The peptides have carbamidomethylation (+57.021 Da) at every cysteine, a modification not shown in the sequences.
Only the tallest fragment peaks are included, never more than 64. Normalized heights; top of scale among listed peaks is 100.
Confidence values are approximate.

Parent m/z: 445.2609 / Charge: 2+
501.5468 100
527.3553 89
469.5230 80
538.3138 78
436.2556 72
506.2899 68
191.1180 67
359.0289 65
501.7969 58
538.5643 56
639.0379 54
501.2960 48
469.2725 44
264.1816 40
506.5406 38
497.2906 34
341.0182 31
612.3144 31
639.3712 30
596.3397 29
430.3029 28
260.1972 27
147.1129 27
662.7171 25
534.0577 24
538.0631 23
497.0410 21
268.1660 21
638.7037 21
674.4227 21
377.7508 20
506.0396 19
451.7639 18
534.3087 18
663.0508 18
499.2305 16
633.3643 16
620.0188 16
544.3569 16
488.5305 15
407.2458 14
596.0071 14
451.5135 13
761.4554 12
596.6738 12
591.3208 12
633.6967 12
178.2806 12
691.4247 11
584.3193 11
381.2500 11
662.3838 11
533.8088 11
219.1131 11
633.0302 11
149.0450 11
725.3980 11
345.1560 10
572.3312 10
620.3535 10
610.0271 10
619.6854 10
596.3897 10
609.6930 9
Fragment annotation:
m/z 147.1129: y1
m/z 260.1972: y2
m/z 264.1816: y5++
m/z 268.1660: internal PGI
m/z 345.1560: b3-H2O
m/z 381.2500: internal PGIL
m/z 430.3029: y4
m/z 436.2556: precursor-H2O++
m/z 499.2305: b5-H2O
m/z 527.3553: y5
m/z 612.3144: b6-H2O
m/z 674.4227: y6
m/z 725.3980: b7-H2O
m/z 761.4554: y7
Putative peptide: QSFPGILK (99%)
Modified residues: none; Chemical formula: C42H68N10O11; Calculated mass: 888.5069 Da; Precursor error: +0.4 ppm; Bonds covered: 6 of 7; Measured neutral mass: 888.507 Da; Stretches of unproven order: G5-I6

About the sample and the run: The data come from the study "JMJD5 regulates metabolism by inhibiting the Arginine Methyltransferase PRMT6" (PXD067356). The study covers Homo sapiens and Mus musculus. PAC digest on HILIC beads (KingFisher) with trypsin; nanoLC on 25 cm Aurora C18 column, 70 min gradient; Orbitrap Fusion Lumos, DIA mode (45 windows). Experimental condition: genotype: JMJD5 wild type. Protease used: trypsin. Spectra were recorded on Orbitrap Fusion Lumos using HCD fragmentation.